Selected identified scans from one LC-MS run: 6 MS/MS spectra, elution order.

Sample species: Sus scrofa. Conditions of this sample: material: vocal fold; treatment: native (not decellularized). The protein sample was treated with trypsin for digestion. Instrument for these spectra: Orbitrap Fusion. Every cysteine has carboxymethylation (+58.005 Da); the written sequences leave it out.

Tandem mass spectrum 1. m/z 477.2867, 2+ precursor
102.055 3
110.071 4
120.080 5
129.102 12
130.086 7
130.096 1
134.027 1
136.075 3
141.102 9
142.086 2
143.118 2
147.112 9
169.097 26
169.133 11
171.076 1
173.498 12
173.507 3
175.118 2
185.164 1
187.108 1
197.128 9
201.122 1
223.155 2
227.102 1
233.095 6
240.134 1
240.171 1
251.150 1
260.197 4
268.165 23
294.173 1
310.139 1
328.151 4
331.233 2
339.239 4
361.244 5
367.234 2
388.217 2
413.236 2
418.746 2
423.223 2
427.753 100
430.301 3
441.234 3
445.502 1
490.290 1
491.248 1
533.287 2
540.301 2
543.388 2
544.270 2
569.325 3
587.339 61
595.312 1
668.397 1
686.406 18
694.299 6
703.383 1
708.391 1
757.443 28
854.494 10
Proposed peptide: VPAVPETLK 0.99
Molecular formula: C44H76N10O13
Calculated monoisotopic mass: 952.5593 Da
Mass error: -0.5 ppm
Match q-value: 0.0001
Observed mass: 952.559 Da
Matched peaks: 427.753: y8^2, 587.339: y5, 757.443: y7, 169.097: PA internal, 268.165: b3, 686.406: y6, 129.102: y1-H2O, 169.133: a2, 854.494: y8, 141.102: PA-CO internal, 197.128: b2, 147.112: y1, 130.086: y1-NH3, 361.244: y3, 339.239: a4, 260.197: y2, 328.151: PET internal, 569.325: y5-H2O, 441.234: PETL internal, 102.055: immonium E, 367.234: b4, 418.746: y8-H2O^2, 595.312: PAVPET internal, 310.139: PET-H2O internal, 490.290: y4, 227.102: PE internal, 294.173: y5^2, 668.397: y6-H2O, 240.171: a3

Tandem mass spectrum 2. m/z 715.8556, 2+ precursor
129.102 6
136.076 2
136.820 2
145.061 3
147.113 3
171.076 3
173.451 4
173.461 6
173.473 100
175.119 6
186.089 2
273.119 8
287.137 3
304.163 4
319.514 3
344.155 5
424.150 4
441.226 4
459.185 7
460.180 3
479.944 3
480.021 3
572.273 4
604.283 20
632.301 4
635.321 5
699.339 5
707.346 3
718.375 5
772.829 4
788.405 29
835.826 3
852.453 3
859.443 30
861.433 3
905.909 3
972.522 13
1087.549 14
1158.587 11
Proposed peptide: SGQADLAAIYHER 0.99
Molecular formula: C61H95N19O21
Calculated monoisotopic mass: 1429.6950 Da
Mass error: +1.2 ppm
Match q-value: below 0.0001
Observed mass: 1429.697 Da
Matched peaks: 859.443: y7, 788.405: y6, 604.283: y4, 1087.549: y9, 972.522: y8, 1158.587: y10, 273.119: b3, 459.185: b5, 175.119: y1, 344.155: b4, 635.321: y11-NH3^2, 441.226: y3, 304.163: y2, 572.273: b6, 707.346: prec-NH3^2, 145.061: b2, 287.137: y2-NH3, 186.089: GQ internal, 136.076: immonium Y

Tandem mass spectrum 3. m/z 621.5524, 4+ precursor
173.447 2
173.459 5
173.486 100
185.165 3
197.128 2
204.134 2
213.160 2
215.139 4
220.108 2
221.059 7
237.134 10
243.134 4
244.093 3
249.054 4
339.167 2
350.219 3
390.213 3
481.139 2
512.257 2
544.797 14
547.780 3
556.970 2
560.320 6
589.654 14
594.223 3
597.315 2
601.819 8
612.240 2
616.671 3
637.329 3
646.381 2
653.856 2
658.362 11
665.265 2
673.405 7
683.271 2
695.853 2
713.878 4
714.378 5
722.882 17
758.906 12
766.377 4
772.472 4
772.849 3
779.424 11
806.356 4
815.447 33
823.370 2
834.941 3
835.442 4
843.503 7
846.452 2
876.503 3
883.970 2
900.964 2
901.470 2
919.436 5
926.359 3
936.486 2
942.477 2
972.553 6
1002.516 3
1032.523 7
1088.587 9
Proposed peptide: SCYSLADQLELNPDFSRPNKK 0.90
Molecular formula: C107H167N29O37S
Calculated monoisotopic mass: 2482.1798 Da
Mass error: +0.3 ppm
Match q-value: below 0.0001
Observed mass: 2482.180 Da
Matched peaks: 722.882: y12^2, 544.797: y9^2, 779.424: y13^2, 658.362: y11^2, 1088.587: y9, 601.819: y10^2, 221.059: a2, 714.378: y12-H2O^2 isotope, 713.878: y12-H2O^2, 249.054: b2, 835.442: y14-NH3^2 isotope, 876.503: y7, 834.941: y14-NH3^2, 594.223: b5-H2O, 926.359: b8, 612.240: b5, 901.470: y15^2 isotope, 683.271: b6, 936.486: y16^2, 665.265: b6-H2O, 481.139: b4-H2O, 900.964: y15^2

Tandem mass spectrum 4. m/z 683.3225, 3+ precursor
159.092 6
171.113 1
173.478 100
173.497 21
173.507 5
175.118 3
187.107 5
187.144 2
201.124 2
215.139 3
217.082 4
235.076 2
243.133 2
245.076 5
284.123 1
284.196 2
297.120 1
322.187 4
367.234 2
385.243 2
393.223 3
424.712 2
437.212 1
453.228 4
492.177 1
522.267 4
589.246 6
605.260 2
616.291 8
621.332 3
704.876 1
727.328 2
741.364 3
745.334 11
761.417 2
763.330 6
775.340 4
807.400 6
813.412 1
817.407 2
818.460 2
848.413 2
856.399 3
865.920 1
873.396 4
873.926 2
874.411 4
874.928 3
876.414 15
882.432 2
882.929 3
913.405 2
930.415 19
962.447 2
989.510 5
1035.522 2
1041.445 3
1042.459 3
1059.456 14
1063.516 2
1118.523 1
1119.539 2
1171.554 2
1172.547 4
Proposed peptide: SKCDITGLLEGQEYMFR 0.99
Molecular formula: C88H138N22O30S2
Calculated monoisotopic mass: 2046.9391 Da
Mass error: +3.2 ppm
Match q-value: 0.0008
Observed mass: 2046.946 Da
Matched peaks: 930.415: y7, 876.414: b8, 1059.456: y8, 745.334: y5, 616.291: y4, 763.330: b7, 1172.547: y9, 873.396: y6, 322.187: y2, 453.228: y3, 175.118: y1, 1041.445: y8-H2O, 385.243: ITGL internal, 727.328: y5-H2O, 284.196: GLL internal, 605.260: b5, 492.177: b4

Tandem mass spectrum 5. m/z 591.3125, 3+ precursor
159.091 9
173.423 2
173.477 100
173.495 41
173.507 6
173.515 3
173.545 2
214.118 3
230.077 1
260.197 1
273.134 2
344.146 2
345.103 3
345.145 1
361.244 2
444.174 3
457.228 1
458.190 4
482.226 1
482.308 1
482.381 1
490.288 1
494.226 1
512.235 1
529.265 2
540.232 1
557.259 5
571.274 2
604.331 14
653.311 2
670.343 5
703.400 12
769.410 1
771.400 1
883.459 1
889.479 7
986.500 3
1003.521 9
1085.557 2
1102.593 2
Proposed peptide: VNDDIIVNWVNETLK 0.99
Molecular formula: C79H126N20O26
Calculated monoisotopic mass: 1770.9152 Da
Mass error: +0.3 ppm
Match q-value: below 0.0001
Observed mass: 1770.916 Da
Matched peaks: 604.331: y5, 703.400: y6, 1003.521: y8, 159.091: immonium W, 889.479: y7, 670.343: b6, 557.259: b5, 458.190: NDDI internal, 444.174: b4, 214.118: b2, 345.103: NDD internal, 986.500: y8-NH3, 1102.593: y9, 529.265: a5, 653.311: b6-NH3, 344.146: DDI internal, 361.244: y3, 1085.557: y9-NH3, 883.459: b8, 490.288: y4, 540.232: b5-NH3, 457.228: DDII internal, 771.400: y13-NH3^2, 260.197: y2, 769.410: b7

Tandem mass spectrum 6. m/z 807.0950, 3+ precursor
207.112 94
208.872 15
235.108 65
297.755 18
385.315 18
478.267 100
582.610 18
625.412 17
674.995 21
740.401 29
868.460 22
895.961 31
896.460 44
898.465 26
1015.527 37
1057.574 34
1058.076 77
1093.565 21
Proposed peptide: SFAPILPHLAEEVFQYVPYAK 0.90
Molecular formula: C118H171N25O30
Calculated monoisotopic mass: 2418.2624 Da
Mass error: +0.3 ppm
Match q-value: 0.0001
Observed mass: 2418.263 Da
Matched peaks: 478.267: y4, 207.112: a2, 1058.076: y18^2 isotope, 235.108: b2, 896.460: y15^2 isotope, 1015.527: y8, 1057.574: y18^2, 895.961: y15^2, 740.401: y6, 868.460: y7